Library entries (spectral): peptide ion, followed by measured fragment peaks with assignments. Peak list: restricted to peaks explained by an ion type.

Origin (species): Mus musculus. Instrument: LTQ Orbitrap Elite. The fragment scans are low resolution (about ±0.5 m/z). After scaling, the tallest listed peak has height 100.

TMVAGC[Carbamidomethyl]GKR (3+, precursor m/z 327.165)
205.07(12) [a2]
233.26(12) [b2]
289.26(3) [y5^2]
374.37(100) [y7^2]
439.81(5) [y8^2]
Match confidence: firm